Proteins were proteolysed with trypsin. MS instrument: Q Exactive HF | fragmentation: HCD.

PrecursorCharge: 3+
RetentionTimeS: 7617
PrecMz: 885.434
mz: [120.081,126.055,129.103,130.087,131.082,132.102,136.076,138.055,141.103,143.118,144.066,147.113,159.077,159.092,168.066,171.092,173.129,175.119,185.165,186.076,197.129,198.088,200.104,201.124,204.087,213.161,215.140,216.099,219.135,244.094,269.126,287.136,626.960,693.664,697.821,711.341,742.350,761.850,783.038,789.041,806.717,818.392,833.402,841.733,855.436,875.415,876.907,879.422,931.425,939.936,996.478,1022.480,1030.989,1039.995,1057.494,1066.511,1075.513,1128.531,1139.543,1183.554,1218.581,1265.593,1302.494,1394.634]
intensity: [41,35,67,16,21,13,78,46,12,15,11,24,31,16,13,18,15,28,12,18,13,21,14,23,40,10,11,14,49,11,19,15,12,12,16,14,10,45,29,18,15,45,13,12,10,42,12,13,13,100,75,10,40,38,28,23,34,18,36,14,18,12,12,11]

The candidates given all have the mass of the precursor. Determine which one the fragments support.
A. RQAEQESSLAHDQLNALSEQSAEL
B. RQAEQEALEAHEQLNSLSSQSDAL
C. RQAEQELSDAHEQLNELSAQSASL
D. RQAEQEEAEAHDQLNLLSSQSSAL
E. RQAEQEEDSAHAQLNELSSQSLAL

Which one? C, RQAEQELSDAHEQLNELSAQSASL. Matching b and y ions: 2 for A, 2 for B, 18 for C, 4 for D and 2 for E.

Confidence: 0.99
Fragment assignments:
131.082  int. SA-CO
132.102  y_1
159.077  int. SA
198.088  int. QS-H2O
200.104  int. QA
201.124  y_2-H2O
216.099  int. QS
219.135  y_2
244.094  int. NE
269.126  int. SAQ-H2O
287.136  int. SAQ
697.821  b_12^2
742.350  b_6
761.850  b_13^2
818.392  b_14^2
855.436  b_7
875.415  b_15^2
879.422  prec-H2O^3
931.425  b_16-NH3^2
939.936  b_16^2
996.478  b_17^2
1030.989  b_18-H2O^2
1039.995  b_18^2
1057.494  b_9
1066.511  b_19-H2O^2
1075.513  b_19^2
1128.531  b_10
1139.543  b_20^2
1218.581  b_22^2
1265.593  b_11
1394.634  b_12